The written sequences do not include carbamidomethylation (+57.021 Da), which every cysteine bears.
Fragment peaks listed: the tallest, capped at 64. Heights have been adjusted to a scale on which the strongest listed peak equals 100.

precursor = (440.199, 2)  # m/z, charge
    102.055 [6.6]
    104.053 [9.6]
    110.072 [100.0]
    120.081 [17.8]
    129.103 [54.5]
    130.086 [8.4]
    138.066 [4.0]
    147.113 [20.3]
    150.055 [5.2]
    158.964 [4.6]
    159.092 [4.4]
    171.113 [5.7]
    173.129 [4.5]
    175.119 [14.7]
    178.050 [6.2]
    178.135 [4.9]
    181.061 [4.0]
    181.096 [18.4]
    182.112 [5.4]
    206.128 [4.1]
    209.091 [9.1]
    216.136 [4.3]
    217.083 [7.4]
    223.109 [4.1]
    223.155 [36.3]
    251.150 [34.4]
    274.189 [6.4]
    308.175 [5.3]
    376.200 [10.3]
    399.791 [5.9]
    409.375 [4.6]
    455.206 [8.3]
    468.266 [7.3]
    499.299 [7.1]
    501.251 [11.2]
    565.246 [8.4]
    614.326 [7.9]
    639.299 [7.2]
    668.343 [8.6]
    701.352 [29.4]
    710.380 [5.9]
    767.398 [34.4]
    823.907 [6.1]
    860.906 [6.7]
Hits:
1. HLGM(+15.99)MM(+15.99)K | tentative
2. HLGM(+15.99)M(+15.99)MK | tentative
3. HLGMM(+15.99)M(+15.99)K | doubtful
Source protein: Thioredoxin (TPE_1980, S6A8U8); Residues: 202-208
Peak identities for the first candidate:
    102.055 [6.6] = none
    104.053 [9.6] = Imm-M
    110.072 [100.0] = Imm-H
    120.081 [17.8] = none
    129.103 [54.5] = y1-H2O
    130.086 [8.4] = y1-NH3
    138.066 [4.0] = none
    147.113 [20.3] = y1
    150.055 [5.2] = none
    158.964 [4.6] = none
    159.092 [4.4] = none
    171.113 [5.7] = none
    173.129 [4.5] = none
    175.119 [14.7] = none
    178.050 [6.2] = none
    178.135 [4.9] = none
    181.061 [4.0] = none
    181.096 [18.4] = none
    182.112 [5.4] = none
    206.128 [4.1] = none
    209.091 [9.1] = none
    216.136 [4.3] = none
    217.083 [7.4] = none
    223.109 [4.1] = none
    223.155 [36.3] = a2
    251.150 [34.4] = b2
    274.189 [6.4] = none
    308.175 [5.3] = b3
    376.200 [10.3] = none
    399.791 [5.9] = none
    409.375 [4.6] = none
    455.206 [8.3] = b4
    468.266 [7.3] = none
    499.299 [7.1] = none
    501.251 [11.2] = none
    565.246 [8.4] = y5-CH4SO
    614.326 [7.9] = none
    639.299 [7.2] = none
    668.343 [8.6] = none
    701.352 [29.4] = none
    710.380 [5.9] = none
    767.398 [34.4] = none
    823.907 [6.1] = none
    860.906 [6.7] = none

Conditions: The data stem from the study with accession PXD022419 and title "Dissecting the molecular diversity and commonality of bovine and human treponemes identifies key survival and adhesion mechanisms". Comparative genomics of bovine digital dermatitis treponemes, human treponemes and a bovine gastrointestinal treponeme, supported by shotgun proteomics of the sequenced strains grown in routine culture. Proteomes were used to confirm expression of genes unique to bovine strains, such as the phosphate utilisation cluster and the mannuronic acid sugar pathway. Conditions of this sample: organism: Treponema pedis; material: cell pellet. Proteolysis: trypsin. The measurements were made on Q Exactive.